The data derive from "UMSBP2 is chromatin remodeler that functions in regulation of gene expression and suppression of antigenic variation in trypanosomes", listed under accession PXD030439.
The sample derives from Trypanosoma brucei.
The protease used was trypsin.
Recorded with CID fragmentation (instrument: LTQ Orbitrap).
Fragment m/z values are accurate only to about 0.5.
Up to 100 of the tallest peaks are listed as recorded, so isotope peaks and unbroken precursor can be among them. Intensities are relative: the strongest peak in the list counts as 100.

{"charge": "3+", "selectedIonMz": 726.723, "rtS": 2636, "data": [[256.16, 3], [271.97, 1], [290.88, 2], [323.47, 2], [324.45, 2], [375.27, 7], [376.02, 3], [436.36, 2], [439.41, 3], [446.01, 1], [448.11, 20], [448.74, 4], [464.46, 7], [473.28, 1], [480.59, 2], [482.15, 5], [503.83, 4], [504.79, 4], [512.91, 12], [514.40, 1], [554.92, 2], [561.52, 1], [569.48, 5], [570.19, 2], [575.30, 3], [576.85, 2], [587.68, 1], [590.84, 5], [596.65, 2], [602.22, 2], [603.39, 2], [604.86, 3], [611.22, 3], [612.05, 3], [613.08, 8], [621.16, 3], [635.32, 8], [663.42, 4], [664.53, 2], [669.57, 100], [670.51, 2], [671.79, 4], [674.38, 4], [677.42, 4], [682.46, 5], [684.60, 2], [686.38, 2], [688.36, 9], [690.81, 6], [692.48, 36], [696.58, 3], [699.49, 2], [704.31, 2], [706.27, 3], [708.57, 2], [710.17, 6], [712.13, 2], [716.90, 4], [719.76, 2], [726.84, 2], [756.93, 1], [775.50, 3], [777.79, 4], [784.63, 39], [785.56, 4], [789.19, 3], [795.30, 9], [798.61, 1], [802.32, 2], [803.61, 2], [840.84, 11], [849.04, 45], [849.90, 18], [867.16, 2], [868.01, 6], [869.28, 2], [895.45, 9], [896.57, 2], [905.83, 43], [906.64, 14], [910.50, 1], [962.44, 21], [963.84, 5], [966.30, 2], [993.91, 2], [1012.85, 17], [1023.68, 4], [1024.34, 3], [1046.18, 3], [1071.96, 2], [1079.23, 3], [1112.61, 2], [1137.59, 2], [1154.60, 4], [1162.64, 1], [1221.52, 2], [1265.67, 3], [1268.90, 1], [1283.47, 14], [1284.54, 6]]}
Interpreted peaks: 256.16: b3, 448.11: y8²⁺, 482.15: b5, 602.22: y5, 611.22: b6, 669.57: y18-H2O³⁺, 690.81: b13²⁺, 692.48: y12²⁺, 784.63: y14²⁺, 795.30: b8, 849.04: y15²⁺, 895.45: y8, 896.57: y8 isotope, 905.83: y16²⁺, 962.44: y17²⁺, 1012.85: y18²⁺, 1024.34: y9, 1154.60: b11, 1283.47: b12, 1284.54: b12 isotope
Peptide call: GPTLLEALDMLEPPVRPSDK
Conf.: 0.99
Next best: none found
Explained intensity: 58%
Backbone bonds with an ion: 10 of 19
Measured neutral mass: 2177.147 Da
Order taken from the database: G1-P2, A7-L8, D9-L11, P14-V15, R16-K20